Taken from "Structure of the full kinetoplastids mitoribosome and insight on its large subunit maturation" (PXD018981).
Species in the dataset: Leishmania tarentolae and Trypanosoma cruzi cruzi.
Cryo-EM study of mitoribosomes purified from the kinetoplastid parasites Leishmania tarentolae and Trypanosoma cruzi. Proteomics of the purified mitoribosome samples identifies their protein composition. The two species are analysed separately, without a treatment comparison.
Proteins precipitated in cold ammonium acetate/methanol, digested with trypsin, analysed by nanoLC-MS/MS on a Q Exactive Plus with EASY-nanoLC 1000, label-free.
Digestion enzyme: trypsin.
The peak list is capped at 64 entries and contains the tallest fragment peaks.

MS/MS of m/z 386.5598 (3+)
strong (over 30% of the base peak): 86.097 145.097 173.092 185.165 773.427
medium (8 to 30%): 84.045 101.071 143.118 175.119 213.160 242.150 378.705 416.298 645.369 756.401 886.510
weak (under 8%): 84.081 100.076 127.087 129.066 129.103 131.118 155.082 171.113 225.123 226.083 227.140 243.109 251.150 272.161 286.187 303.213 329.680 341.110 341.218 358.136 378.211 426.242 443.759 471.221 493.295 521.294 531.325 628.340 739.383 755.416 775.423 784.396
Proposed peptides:
1. TAVIQNDLKR (confidence 0.99)
Mods: none; Monoisotopic mass: 1156.6564 Da; Cleavages seen: 8 of 9; Source protein: Uncharacterized protein (LtaPh_2211700, A0A640KGL0); Protein positions: 58-67; Species: Leishmania tarentolae; Neutral mass: 1156.658 Da; Residues whose order the peaks leave open: T1-A2
Interpreted peaks: 145.097 (a2) | 86.097 (immonium L/I) | 173.092 (b2) | 185.165 (internal VI-CO) | 773.427 (y6) | 101.071 (immonium Q) | 645.369 (y5) | 175.119 (y1) | 84.045 (immonium Q-NH3) | 143.118 (internal AV-CO) | 756.401 (y6-NH3) | 213.160 (internal VI) | 416.298 (y3) | 886.510 (y7) | 378.705 (y6-NH3^2+) | 242.150 (internal IQ) | 171.113 (internal AV) | 443.759 (y7^2+) | 531.325 (y4) | 303.213 (y2) | 378.211 (y6-H2O^2+) | 272.161 (b3) | 755.416 (y6-H2O) | 628.340 (y5-NH3) | 84.081 (immonium K-NH3) | 493.295 (y8^2+) | 155.082 (b2-H2O) | 341.218 (internal VIQ) | 243.109 (internal QN) | 358.136 (internal QND) | 471.221 (internal IQND) | 286.187 (y2-NH3)